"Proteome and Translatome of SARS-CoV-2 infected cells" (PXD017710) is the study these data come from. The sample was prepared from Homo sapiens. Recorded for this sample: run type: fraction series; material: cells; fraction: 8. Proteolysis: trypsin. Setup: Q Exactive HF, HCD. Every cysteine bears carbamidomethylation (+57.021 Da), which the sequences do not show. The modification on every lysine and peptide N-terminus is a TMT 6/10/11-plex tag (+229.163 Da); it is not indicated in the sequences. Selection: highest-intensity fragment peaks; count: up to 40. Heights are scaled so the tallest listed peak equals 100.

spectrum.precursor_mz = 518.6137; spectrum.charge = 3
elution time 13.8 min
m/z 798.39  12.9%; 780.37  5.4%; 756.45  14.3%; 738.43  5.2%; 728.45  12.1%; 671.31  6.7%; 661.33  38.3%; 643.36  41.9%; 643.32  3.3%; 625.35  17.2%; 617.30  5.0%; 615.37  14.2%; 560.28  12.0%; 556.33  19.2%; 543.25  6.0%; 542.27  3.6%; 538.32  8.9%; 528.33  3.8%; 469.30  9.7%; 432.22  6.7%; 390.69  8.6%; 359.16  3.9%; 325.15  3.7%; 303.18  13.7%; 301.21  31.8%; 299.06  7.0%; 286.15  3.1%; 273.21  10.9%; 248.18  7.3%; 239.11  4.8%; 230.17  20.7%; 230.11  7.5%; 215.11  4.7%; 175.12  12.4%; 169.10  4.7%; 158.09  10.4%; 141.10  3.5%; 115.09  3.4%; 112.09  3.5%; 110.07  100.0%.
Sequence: APASSLHTQEAGR
Chance of being right: 0.99
Could also be: none in contention
Molecular formula: C62[13C]4H109N20[15N]O22
Monoisotopic mass: 1552.8161 Da
Mass error: +2.1 ppm
Intensity explained: 94%
Protein: Supervillin (SVIL, O95425)
Organism: Homo sapiens
Observed mass: 1552.819 Da
Order not shown by the fragments: P2-A3, A11-G12
Ions assigned: immonium H at 110.07 | immonium R-NH3 at 112.09 | internal-PA-CO at 141.10 | y1-NH3 at 158.09 | internal-PA at 169.10 | y1 at 175.12 | y2-NH3 at 215.11 | internal-TQ at 230.11 | whole tag at 230.17 | internal-HT at 239.11 | a1 at 273.21 | y3-NH3 at 286.15 | b1 at 301.21 | y3 at 303.18 | internal-TQE at 359.16 | y7-H2O++ at 390.69 | y4 at 432.22 | b3 at 469.30 | a4 at 528.33 | b4-H2O at 538.32 | y5-H2O at 542.27 | y5-NH3 at 543.25 | b4 at 556.33 | y5 at 560.28 | a5 at 615.37 | b5-H2O at 625.35 | y6-H2O at 643.32 | b5 at 643.36 | y6 at 661.33 | a6 at 728.45 | b6-H2O at 738.43 | b6 at 756.45 | y7-H2O at 780.37 | y7 at 798.39